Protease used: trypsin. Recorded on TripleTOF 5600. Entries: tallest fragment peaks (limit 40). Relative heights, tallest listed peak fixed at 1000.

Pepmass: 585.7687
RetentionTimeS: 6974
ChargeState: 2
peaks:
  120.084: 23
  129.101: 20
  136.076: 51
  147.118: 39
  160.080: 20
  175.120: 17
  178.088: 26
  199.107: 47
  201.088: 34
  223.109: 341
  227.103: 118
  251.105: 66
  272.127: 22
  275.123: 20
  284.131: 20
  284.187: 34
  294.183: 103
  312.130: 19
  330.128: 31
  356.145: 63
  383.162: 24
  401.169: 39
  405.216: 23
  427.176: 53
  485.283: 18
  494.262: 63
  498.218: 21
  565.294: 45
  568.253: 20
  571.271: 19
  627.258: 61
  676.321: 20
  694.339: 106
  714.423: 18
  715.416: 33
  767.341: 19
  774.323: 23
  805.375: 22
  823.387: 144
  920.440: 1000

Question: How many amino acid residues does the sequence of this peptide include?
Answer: Number of residues: 10.

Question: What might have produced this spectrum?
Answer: SYPEEAAEFK
Confidence: secure

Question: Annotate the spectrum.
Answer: 136.076 = immonium Y; 199.107 = int(PE-CO); 201.088 = int(EA); 223.109 = a2; 227.103 = int(PE); 251.105 = b2; 272.127 = int(EAA); 294.183 = y2; 356.145 = int(PEE); 401.169 = int(EEAA); 405.216 = y3-H2O; 494.262 = y4; 498.218 = int(PEEAA); 565.294 = y5; 694.339 = y6; 805.375 = y7-H2O; 823.387 = y7; 920.440 = y8

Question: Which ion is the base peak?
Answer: It is y8 at m/z 920.440: the last 8 residues (PEEAAEFK), charge 1+.

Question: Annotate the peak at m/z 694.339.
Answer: That's y6 at m/z 694.339, in other words the last 6 residues (EAAEFK), charge 1+.

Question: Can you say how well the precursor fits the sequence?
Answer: That is an error of -1.0 ppm, since the calculated m/z is 585.7693.